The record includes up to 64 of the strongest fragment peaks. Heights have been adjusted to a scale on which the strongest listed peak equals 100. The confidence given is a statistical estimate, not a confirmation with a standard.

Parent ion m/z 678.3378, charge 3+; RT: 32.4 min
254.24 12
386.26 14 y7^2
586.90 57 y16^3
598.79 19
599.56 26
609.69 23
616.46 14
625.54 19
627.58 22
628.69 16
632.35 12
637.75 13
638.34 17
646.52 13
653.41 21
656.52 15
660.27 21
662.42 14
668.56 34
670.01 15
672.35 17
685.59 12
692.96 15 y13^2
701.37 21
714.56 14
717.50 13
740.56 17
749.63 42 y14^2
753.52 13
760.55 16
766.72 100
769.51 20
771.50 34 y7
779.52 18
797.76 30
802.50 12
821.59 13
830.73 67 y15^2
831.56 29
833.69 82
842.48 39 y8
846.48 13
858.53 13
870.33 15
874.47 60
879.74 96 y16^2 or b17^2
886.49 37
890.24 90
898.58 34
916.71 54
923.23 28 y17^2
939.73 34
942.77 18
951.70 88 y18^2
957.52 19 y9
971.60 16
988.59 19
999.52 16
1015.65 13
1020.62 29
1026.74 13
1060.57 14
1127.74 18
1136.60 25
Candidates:
1. MGSPYLDRGVDAPGIDLEK, probability 98%
Mods: none
Elemental formula: C88H141N23O30S
Calculated mass: 2031.9935 Da
Precursor error: -1.0 ppm
Explained intensity: 28%
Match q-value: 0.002
Order taken from the database: D7-V10, P13-K19

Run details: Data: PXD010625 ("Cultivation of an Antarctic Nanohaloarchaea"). Conditions of this sample: run type: fraction series; organism: Candidatus Nanohaloarchaeum antarcticus with Halorubrum lacusprofundi (enrichment co-culture); material: cells (whole cell protein extract); extract: SDS-PAGE gel slice, in-gel trypsin digest; fraction: gel slice 95-175 kDa. Proteolysis was carried out with trypsin. The experiment used Orbitrap Fusion Lumos as its mass spectrometer. Fragments were measured at unit resolution, so match them within 0.5 m/z.